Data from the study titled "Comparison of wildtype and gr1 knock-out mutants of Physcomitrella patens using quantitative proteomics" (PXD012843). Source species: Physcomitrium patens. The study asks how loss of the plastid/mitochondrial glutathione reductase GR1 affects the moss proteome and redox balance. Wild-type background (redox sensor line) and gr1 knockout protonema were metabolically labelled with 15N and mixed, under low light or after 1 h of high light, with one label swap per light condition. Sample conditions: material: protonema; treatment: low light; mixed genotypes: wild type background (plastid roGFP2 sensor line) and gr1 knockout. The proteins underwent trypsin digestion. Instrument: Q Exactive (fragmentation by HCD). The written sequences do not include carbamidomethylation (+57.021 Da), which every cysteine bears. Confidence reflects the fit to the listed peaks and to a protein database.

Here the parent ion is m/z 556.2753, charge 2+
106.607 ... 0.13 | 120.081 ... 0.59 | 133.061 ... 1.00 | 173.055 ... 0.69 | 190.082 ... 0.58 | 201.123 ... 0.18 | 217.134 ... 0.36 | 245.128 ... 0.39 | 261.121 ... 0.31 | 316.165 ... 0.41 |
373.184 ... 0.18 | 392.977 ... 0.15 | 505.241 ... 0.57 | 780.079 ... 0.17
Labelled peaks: imm(F) at 120.081; y1 at 133.061; y2-NH3 at 173.055; y2 at 190.082; b2 at 201.123; internal PF-CO at 217.134; internal PF at 245.128; y3 at 261.121; internal PFA at 316.165; y5 at 505.241
Candidate: ISTGFTPFAGN (0.99)
PTMs: none | Calculated mass: 1110.5346 Da | Error: +1.3 ppm | Intensity explained: 89% | Bonds covered: 5 of 10 | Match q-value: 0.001 | Observed mass: 1110.536 Da | Specificity: one end was not made by the enzyme | Order taken from the database: I1-S2, T3-T6, P7-F8